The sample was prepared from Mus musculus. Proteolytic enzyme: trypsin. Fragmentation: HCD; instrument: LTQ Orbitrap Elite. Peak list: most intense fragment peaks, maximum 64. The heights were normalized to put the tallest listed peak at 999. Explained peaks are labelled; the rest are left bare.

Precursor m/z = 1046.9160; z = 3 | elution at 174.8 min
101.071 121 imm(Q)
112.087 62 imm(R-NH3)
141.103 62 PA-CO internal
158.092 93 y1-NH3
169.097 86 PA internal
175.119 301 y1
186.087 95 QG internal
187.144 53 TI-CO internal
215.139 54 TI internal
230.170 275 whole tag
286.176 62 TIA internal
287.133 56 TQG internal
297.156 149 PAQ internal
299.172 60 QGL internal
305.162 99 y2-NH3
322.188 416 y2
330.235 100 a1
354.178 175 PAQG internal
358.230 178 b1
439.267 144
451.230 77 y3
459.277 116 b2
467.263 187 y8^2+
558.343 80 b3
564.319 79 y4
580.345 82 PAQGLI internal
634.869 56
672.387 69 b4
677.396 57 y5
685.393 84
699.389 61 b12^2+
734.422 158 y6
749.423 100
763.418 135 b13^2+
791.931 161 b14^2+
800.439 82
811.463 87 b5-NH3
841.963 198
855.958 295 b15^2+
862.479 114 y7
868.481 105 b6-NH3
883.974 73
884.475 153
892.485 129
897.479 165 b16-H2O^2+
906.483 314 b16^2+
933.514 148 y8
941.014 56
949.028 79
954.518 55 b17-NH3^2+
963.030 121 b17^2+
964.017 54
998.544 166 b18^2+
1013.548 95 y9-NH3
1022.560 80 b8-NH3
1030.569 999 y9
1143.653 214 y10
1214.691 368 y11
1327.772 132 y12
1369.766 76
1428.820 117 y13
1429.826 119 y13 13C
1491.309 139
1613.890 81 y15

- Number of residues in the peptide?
  28 residues long.

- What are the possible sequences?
  [+229.1629]-QTVNRGPGLGSTQGQTIALPAQGLIEFR - near certain, 99%